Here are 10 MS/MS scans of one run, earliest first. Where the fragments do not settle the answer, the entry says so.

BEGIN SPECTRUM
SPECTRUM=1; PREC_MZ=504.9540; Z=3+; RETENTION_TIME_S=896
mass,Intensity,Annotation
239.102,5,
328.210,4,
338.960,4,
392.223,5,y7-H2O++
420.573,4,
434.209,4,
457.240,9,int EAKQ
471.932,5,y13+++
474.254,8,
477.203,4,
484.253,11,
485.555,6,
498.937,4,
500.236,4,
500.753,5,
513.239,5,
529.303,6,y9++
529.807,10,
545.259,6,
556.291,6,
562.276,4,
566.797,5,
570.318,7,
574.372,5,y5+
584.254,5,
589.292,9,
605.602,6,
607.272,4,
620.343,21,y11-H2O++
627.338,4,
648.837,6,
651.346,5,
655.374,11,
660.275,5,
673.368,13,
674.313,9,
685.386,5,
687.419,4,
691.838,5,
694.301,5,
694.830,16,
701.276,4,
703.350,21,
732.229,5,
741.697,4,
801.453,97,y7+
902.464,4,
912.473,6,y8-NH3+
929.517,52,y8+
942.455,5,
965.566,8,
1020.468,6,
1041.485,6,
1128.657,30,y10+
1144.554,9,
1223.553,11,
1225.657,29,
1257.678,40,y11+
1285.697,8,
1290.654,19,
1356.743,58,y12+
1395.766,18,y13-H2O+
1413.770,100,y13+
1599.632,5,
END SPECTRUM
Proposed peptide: VGVEAKQP(ox)NSAIRK - 70%

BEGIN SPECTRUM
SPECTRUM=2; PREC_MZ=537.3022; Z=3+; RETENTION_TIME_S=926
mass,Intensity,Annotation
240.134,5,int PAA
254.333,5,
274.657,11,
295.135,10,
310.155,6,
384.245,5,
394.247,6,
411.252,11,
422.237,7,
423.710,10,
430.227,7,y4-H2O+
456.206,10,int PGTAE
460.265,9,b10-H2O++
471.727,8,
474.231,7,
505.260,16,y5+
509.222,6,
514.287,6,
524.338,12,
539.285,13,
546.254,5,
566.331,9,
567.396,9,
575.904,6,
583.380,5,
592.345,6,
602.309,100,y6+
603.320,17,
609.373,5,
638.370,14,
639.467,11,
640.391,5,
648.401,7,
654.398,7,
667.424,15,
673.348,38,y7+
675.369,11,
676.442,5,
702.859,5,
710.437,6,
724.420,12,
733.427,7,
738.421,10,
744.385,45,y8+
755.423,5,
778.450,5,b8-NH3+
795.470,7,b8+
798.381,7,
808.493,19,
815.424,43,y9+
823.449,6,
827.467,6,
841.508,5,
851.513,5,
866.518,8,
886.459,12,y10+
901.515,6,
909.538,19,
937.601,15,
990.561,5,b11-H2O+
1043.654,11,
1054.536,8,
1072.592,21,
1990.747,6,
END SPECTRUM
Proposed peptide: AEVKKPAAAAAPGTAEK - 90%

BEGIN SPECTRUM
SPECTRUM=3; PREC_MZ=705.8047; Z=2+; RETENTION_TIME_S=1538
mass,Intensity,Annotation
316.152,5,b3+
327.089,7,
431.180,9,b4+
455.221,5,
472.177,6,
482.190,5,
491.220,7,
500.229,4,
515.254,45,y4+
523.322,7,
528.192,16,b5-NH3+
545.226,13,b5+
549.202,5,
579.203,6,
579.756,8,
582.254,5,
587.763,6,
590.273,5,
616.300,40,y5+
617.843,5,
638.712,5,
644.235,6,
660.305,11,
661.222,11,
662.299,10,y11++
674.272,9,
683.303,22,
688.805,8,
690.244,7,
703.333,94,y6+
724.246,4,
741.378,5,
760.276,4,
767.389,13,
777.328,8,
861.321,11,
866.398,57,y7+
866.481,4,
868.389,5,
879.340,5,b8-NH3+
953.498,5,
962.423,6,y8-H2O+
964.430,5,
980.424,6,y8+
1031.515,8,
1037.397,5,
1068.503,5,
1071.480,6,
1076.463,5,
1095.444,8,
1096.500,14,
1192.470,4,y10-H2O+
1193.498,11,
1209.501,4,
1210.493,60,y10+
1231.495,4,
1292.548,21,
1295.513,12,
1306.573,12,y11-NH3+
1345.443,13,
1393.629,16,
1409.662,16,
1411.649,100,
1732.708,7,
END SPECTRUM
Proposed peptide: SLDN(deam)NYSTPNER - 90%; SLDNN(deam)YSTPNER - 5%
Too few site-determining ions to place the modification firmly.

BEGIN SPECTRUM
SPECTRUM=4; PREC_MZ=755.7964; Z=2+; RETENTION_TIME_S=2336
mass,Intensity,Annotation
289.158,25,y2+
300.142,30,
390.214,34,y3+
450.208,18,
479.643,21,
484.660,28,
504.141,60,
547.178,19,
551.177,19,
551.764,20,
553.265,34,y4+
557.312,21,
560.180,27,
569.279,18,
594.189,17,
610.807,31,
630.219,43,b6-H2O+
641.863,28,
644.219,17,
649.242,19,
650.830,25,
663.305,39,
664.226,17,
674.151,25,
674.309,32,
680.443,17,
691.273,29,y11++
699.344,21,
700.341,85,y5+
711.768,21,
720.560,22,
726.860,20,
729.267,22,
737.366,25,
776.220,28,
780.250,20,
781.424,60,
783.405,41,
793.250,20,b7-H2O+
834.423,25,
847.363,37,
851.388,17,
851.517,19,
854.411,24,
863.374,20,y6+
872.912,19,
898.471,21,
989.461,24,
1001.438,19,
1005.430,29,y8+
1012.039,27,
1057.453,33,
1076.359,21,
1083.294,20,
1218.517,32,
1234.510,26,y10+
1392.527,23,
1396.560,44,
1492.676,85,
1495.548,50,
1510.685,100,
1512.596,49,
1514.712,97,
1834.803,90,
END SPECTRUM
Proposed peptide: EM(ox)NDAAM(diox)FYTNR - 90%

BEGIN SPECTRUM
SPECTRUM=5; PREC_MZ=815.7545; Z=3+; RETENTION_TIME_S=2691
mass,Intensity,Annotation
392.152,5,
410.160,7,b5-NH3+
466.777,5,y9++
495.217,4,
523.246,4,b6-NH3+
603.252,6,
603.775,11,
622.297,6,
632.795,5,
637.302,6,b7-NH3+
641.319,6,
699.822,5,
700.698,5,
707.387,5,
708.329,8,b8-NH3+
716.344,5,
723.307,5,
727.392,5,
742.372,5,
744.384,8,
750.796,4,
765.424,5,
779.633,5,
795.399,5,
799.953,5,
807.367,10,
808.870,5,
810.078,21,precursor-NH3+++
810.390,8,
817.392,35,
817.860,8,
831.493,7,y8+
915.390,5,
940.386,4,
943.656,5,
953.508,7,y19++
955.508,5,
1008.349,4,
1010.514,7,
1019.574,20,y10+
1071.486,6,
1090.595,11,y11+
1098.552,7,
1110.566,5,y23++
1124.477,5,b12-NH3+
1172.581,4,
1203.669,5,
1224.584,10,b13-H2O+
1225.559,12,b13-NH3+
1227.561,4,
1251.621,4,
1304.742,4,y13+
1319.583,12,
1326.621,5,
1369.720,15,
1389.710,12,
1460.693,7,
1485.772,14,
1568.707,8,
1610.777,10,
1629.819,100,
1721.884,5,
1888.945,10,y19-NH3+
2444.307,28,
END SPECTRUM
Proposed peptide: QPGGSLNANTSNTIASTSATTPVKK - 90%

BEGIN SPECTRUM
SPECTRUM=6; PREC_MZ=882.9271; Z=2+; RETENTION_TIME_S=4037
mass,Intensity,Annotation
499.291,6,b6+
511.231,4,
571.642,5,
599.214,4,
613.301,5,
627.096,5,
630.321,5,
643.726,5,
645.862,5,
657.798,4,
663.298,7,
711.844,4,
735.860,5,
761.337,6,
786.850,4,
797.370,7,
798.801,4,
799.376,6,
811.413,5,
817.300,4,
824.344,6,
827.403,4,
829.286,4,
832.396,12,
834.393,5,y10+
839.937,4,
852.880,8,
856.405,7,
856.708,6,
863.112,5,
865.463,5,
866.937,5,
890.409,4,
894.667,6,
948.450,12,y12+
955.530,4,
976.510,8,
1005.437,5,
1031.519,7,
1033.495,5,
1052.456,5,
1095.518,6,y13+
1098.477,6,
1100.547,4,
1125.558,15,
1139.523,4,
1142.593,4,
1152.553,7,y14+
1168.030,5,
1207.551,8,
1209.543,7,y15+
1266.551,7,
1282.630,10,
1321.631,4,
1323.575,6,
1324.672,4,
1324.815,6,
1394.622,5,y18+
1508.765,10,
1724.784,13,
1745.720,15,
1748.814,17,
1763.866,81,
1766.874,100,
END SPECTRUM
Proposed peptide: GSLLAGGGGFGGGSLSGGGGSR - 90%

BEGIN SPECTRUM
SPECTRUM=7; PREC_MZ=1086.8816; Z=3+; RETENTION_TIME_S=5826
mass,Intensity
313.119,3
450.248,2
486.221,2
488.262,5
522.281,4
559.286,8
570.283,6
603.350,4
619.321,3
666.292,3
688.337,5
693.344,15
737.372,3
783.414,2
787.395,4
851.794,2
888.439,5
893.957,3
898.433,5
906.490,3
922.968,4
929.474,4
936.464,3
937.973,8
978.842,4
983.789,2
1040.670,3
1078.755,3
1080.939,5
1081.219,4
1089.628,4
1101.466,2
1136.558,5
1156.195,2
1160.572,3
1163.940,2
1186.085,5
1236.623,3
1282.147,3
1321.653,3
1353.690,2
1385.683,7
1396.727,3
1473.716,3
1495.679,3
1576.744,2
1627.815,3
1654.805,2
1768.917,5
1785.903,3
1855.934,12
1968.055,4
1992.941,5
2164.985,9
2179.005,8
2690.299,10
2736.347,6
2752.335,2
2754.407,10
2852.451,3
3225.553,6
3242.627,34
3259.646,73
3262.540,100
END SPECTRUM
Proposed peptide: no reliable match

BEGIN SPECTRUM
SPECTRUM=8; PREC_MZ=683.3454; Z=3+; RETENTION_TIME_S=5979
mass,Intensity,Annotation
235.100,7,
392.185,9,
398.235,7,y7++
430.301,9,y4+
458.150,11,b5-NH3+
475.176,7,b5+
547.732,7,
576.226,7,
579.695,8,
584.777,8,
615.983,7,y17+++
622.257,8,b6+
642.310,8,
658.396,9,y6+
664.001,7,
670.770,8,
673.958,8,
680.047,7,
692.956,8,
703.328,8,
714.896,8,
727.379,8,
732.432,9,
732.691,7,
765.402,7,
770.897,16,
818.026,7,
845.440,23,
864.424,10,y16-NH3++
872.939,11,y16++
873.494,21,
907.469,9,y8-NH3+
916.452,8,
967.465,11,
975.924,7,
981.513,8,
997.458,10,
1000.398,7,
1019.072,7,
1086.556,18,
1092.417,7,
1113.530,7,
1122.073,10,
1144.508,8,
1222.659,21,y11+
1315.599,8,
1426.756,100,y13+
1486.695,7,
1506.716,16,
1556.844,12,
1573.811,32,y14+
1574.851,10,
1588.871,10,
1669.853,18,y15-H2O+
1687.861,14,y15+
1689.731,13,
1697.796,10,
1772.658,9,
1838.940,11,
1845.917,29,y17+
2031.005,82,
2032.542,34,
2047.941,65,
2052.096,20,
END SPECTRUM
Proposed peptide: SDTGNFGFGIQEHIDLGIK - 85%

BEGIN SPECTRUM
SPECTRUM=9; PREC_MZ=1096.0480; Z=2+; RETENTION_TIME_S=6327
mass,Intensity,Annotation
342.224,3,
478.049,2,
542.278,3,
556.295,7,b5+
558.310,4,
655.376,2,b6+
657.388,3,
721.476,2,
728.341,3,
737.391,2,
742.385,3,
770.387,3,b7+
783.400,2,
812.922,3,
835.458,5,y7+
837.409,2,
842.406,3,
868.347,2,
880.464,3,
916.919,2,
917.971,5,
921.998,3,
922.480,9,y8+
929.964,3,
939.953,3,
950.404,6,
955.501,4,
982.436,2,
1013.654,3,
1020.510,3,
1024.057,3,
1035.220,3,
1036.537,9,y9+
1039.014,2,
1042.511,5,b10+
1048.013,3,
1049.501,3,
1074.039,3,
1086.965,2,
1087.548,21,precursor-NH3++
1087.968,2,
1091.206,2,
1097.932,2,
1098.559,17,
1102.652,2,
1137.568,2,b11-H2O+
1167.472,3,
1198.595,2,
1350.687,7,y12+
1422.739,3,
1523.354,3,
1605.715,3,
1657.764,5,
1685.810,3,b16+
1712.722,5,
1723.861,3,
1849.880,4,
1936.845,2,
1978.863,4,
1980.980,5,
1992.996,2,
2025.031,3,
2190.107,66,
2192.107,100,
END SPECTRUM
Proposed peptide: IVEVDVDANSLNSN(deam)DVFVLK - 60%

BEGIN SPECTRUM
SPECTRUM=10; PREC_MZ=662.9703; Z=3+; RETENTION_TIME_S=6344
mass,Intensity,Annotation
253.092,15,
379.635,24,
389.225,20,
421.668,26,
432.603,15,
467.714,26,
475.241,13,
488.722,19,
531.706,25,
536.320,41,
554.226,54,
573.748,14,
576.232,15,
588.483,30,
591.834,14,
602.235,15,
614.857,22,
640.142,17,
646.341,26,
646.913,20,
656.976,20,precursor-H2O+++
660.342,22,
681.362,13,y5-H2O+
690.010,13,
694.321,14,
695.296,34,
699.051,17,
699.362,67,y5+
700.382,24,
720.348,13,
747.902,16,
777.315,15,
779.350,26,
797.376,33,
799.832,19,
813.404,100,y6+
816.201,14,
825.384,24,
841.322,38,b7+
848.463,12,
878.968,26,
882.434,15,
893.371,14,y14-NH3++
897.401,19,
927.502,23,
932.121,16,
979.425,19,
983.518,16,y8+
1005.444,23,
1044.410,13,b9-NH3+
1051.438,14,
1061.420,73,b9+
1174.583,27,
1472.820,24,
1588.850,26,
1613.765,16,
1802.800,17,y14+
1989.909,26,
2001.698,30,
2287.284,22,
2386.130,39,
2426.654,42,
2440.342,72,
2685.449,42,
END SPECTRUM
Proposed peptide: IAQDLEM(ox)YGINYFEIK with an aluminium ion in place of three protons (+23.958 Da); the site is not settled - 40%

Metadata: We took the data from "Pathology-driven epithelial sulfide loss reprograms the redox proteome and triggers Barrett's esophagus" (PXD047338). Biological source: Homo sapiens. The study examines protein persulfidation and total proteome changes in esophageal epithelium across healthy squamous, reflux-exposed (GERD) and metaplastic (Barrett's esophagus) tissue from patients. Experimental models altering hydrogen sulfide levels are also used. Sample conditions: material: esophageal biopsy. Proteins were cut into peptides with trypsin. The instrument in this experiment was timsTOF Pro 2.